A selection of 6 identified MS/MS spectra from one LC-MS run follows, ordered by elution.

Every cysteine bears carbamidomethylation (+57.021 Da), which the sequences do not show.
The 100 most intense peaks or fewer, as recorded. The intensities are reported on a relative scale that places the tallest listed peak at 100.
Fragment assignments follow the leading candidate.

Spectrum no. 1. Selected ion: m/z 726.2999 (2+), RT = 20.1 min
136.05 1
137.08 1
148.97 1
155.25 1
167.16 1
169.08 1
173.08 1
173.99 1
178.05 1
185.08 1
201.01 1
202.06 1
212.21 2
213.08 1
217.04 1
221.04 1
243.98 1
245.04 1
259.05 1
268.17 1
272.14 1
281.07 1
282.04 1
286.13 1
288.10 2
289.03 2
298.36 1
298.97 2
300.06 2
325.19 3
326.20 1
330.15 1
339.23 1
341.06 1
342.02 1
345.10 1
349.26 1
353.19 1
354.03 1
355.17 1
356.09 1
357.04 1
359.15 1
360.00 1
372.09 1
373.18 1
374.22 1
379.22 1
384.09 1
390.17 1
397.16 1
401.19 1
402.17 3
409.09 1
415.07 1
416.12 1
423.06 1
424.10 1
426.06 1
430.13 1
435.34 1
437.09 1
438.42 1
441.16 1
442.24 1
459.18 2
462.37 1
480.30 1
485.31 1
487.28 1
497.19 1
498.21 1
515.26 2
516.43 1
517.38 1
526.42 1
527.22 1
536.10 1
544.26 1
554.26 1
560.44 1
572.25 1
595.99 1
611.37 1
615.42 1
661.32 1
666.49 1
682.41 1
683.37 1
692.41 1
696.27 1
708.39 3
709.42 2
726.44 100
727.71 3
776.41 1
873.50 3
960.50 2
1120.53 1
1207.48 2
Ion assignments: 167.16 (y1-H2O) | 185.08 (y1) | 217.04 (a2) | 245.04 (b2) | 272.14 (y2) | 560.44 (y4) | 661.32 (y5) | 776.41 (y6) | 873.50 (y7) | 960.50 (y8) | 1120.53 (y9) | 1207.48 (y10)
Interpretation: IMSCSPDTQCSR[+10.0083]
Est. probability: 0.90
Lower-ranked matches: none
Elemental formula: C48[13C]6H92N14[15N]4O22S3
Backbone bonds with an ion: 9 of 11
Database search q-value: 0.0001
Residues the ladder does not order: I1-M2, Q9-C10

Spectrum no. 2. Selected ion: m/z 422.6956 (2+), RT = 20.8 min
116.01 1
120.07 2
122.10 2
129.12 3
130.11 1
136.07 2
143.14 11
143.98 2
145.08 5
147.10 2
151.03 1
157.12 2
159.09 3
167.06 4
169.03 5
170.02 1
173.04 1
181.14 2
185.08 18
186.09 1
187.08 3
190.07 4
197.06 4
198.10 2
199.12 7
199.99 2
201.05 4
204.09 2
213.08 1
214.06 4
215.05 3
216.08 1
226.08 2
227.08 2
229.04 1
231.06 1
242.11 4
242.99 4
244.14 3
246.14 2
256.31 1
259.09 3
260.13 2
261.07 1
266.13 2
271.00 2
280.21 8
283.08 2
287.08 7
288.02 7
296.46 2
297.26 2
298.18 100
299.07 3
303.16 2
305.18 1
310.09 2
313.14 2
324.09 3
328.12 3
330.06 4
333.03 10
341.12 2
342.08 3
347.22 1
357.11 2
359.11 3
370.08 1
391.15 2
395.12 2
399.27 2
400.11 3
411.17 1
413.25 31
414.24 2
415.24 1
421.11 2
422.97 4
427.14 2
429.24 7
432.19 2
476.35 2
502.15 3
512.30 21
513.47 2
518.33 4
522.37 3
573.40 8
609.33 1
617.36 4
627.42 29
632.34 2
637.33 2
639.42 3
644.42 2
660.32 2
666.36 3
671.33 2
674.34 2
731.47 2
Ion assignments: 129.12 (a2) | 167.06 (y1-H2O) | 185.08 (y1) | 280.21 (y2-H2O) | 298.18 (y2) | 413.25 (y3) | 573.40 (y4)
Interpretation: VGDCDLR[+10.0083]
Est. probability: 0.98
Lower-ranked matches: none
Elemental formula: C26[13C]6H55N7[15N]4O13S
Backbone bonds with an ion: 4 of 6
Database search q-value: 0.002
Residues the ladder does not order: V1-D3

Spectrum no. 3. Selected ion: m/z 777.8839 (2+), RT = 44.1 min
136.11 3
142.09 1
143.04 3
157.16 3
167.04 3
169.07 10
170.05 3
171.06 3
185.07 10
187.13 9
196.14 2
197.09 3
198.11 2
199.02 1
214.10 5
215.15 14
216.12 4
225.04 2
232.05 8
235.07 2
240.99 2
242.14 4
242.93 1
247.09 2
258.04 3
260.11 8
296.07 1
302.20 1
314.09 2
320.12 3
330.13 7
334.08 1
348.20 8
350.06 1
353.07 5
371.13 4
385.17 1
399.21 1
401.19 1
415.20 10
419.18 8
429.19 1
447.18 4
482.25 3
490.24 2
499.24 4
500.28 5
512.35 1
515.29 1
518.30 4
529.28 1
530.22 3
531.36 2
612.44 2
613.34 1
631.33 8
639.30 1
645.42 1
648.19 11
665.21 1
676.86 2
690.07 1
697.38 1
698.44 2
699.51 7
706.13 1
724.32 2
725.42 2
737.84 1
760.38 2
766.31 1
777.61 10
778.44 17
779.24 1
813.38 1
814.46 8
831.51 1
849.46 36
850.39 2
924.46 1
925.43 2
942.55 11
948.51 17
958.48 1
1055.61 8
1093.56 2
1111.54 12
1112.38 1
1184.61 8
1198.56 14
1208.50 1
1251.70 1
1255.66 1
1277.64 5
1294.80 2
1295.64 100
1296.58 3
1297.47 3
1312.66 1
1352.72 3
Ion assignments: 185.07 (y1) | 215.15 (a2) | 225.04 (b2-H2O) | 371.13 (b3) | 499.24 (y4) | 500.28 (b4) | 699.51 (y6) | 724.32 (b6-NH3) | 814.46 (y7) | 942.55 (y8) | 1055.61 (y9) | 1184.61 (y10) | 1295.64 (y11-NH3) | 1296.58 (y11-NH3 13C) | 1352.72 (b12-H2O)
Interpretation: ELQELQDSLNAER[+10.0083]
Est. probability: 0.99
Lower-ranked matches: none
Elemental formula: C57[13C]6H105N15[15N]4O26
Backbone bonds with an ion: 7 of 12
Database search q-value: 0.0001
Residues the ladder does not order: E1-Q3, S8-L9, N10-E12

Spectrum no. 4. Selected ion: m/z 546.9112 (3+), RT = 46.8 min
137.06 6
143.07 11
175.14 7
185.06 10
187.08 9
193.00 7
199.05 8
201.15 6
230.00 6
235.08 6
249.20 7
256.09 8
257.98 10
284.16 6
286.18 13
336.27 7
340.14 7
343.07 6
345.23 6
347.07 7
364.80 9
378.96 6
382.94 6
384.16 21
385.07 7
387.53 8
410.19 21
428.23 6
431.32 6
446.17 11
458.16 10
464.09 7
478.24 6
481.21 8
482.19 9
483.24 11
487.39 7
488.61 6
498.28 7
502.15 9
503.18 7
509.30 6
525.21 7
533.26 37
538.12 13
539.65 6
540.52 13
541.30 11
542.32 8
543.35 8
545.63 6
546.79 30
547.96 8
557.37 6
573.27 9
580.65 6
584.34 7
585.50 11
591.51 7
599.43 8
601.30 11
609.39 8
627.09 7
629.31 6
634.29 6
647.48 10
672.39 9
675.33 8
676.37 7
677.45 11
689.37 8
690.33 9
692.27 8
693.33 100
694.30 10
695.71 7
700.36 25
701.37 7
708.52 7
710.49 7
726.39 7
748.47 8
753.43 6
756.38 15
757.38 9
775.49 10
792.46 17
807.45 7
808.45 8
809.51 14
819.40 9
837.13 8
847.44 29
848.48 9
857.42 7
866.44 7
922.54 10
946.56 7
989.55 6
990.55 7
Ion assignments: 185.06 (y1) | 345.23 (y2) | 384.16 (b3) | 385.07 (b3 13C) | 428.23 (y3-H2O) | 446.17 (y3) | 483.24 (b4) | 533.26 (y4) | 540.52 (b5) | 675.33 (y5-H2O) | 693.33 (y5) | 694.30 (y5 13C) | 700.36 (b6) | 701.37 (b6 13C) | 792.46 (y6) | 847.44 (b7) | 848.48 (b7 13C) | 946.56 (b8)
Interpretation: VFHVGCFVCSTCR[+10.0083]
Est. probability: 0.99
Lower-ranked matches: none
Elemental formula: C63[13C]6H105N17[15N]4O19S3
Backbone bonds with an ion: 10 of 12
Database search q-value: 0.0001
Residues the ladder does not order: V1-H3

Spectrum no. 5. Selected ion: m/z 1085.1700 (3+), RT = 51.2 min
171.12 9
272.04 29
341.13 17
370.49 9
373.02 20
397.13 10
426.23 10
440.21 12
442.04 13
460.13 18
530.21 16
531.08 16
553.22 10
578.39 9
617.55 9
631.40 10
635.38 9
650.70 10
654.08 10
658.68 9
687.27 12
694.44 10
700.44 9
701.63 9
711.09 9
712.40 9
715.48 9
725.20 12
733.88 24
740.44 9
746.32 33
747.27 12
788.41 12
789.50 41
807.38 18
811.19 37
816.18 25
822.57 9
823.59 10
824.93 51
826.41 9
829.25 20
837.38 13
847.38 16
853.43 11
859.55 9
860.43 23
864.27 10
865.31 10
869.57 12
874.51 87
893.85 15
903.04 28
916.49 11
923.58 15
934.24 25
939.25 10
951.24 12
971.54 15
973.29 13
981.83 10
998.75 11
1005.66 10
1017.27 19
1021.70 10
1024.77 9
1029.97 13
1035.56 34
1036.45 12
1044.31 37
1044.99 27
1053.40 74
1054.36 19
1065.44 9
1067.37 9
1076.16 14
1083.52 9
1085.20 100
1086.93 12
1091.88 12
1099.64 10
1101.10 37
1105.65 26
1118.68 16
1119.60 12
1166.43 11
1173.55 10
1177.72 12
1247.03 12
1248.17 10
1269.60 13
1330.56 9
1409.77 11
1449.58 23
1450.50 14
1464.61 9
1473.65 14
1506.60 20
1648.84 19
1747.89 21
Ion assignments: 272.04 (a2) | 530.21 (b4) | 740.44 (b6) | 789.50 (b14²⁺) | 824.93 (b15²⁺) | 860.43 (b7-NH3) | 874.51 (b16²⁺) | 903.04 (b17²⁺) | 916.49 (b8-H2O) | 1005.66 (b9) | 1035.56 (b20-H2O²⁺) | 1044.31 (b20²⁺) | 1053.40 (y10) | 1054.36 (y10 13C) | 1101.10 (b21²⁺) | 1118.68 (b10) | 1119.60 (b10 13C) | 1166.43 (y11) | 1330.56 (b25²⁺) | 1409.77 (b27²⁺) | 1449.58 (y14 or b13) | 1473.65 (b28²⁺) | 1506.60 (y15) | 1648.84 (b15) | 1747.89 (b16)
Interpretation: K[+8.0142]YTELPHGAISEDQAVGPADIPCDSTGQTST
Est. probability: 0.99
Lower-ranked matches: none
Elemental formula: C130[13C]6H213N35[15N]2O53S
Backbone bonds with an ion: 13 of 30
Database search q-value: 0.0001
Residues the ladder does not order: K1-E4, L5-P6, H7-A9, S11-Q14, P18-D20, P22-S25, T26-G27, T29-T31

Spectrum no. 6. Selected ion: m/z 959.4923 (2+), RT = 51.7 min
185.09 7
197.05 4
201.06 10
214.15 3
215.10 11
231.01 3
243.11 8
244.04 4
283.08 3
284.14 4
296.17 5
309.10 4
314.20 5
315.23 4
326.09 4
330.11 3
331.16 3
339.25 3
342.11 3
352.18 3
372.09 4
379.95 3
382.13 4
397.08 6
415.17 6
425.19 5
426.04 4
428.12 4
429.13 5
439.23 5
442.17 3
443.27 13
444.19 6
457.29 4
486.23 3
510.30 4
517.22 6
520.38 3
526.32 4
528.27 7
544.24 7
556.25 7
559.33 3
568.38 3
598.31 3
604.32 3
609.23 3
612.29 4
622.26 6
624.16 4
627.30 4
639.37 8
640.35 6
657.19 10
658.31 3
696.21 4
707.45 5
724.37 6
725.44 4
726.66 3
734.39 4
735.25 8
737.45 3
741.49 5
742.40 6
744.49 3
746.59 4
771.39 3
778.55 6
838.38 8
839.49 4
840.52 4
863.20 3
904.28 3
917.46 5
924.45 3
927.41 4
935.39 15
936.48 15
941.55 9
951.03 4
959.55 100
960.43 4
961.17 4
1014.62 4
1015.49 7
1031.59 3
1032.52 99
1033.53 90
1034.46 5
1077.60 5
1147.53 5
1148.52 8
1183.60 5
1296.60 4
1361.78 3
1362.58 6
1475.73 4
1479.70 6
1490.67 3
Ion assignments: 185.09 (y1) | 283.08 (y2-NH3) | 428.12 (b4) | 429.13 (y3-H2O) | 457.29 (a5) | 526.32 (y4-H2O) | 544.24 (y4) | 604.32 (b6-H2O) | 622.26 (b6) | 627.30 (y5-H2O) | 707.45 (a7) | 724.37 (y6-H2O) | 735.25 (b7) | 742.40 (y6) | 927.41 (y9) | 1148.52 (a12) | 1183.60 (y11) | 1296.60 (y12) | 1490.67 (y14)
Interpretation: TNVLGHLQQGGAPTPFDR[+10.0083]
Est. probability: 0.85
Lower-ranked matches: none
Elemental formula: C77[13C]6H130N22[15N]4O26
Backbone bonds with an ion: 7 of 17
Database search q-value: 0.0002
Residues the ladder does not order: T1-L4, G5-H6, G10-A12, P13-T14, P15-D17

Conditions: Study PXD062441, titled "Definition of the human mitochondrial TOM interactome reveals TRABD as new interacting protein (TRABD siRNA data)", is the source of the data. The material is from Homo sapiens. The study maps the human mitochondrial TOM complex interactome and identifies TRABD as a new interactor. In this dataset, HEK293 cells were treated with TRABD siRNA or non-targeting siRNA, SILAC labelled, and lysates were mixed to measure the effect of TRABD knockdown on the cellular proteome, in four biological replicates with a label switch. Recorded for this sample: strain: HEK293 Flp-In T-REx; material: whole cell lysate; medium: SILAC DMEM high glucose with 10% dialyzed FBS; time: 72 h after siRNA transfection; silac mix: TRABD siRNA versus non-targeting siRNA. Protease for the digest: trypsin. The spectra come from Orbitrap Ascend, and fragmentation was by HCD. Fragment tolerance: 0.5 m/z.